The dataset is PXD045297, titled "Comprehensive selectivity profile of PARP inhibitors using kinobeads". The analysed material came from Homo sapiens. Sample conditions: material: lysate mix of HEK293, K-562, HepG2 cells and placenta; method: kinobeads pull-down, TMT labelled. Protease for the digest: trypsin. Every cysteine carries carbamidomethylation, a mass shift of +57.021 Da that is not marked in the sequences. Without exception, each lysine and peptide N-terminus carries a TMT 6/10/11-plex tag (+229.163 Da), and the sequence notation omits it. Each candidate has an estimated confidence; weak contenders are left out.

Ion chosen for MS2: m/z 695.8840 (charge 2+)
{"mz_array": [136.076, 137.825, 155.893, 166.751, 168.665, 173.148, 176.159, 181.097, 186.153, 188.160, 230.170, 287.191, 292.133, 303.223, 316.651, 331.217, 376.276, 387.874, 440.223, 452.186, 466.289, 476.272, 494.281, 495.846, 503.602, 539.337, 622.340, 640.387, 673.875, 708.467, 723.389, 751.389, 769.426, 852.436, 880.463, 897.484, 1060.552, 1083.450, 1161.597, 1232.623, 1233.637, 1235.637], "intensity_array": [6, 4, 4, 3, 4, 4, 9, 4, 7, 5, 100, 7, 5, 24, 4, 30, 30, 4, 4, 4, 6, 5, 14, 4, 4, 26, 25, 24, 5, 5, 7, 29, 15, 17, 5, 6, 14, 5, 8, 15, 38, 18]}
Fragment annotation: 376.28 is y1 +K, 539.34 is y2 +Y, 640.39 is y3 +T, 769.43 is y4 +E, 897.48 is y5 +Q, 1060.55 is y6 +Y, 331.22 is b1 +T, 494.28 is b2 +Y, 622.34 is b3 +Q, 751.39 is b4 +E, 852.44 is b5 +T, 880.46 is y5-NH3, 476.27 is b2-H2O, 303.22 is a1, 466.29 is a2, 723.39 is a4, 136.08 is Y immonium, 230.17 is tag ion
Call: TYQETYK, 99%
Molecular formula: C58[13C]8H101N11[15N]2O19 | Monoisotopic mass: 1389.7546 Da | Intensity explained: 69% | Backbone bonds with an ion: 6 of 6 | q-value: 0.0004 | Protein's organism: Homo sapiens | Order taken from the database: none